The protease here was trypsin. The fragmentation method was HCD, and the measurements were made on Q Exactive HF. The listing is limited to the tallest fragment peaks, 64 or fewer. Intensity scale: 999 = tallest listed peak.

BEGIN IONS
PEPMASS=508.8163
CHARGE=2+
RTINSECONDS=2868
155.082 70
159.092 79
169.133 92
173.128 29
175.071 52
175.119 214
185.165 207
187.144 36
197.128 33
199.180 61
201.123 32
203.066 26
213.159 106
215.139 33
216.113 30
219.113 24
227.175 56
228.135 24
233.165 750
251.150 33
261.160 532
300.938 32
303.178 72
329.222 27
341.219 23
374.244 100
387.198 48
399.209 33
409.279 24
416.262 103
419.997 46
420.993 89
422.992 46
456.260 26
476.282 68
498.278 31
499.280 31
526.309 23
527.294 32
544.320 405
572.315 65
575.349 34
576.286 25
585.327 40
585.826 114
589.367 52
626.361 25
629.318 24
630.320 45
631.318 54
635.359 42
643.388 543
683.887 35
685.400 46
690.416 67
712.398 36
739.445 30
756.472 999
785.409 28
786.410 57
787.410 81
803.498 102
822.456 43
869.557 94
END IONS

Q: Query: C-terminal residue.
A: Arginine (R)

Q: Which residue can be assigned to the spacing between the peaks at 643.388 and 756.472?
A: The difference is 113.084, which corresponds to leucine or isoleucine (L/I), residue mass 113.084.

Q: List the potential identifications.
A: FLLVQLQR
Reliability: almost certain

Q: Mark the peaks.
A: 175.119 = y1 | 185.165 = LV-CO internal | 199.180 = LL-CO internal | 213.159 = LV internal | 227.175 = LL internal | 228.135 = VQ internal | 233.165 = a2 | 261.160 = b2 | 303.178 = y2 | 341.219 = LVQ internal | 374.244 = b3 | 416.262 = y3 | 526.309 = y4-H2O | 527.294 = y4-NH3 | 544.320 = y4 | 626.361 = y5-NH3 | 643.388 = y5 | 739.445 = y6-NH3 | 756.472 = y6 | 869.557 = y7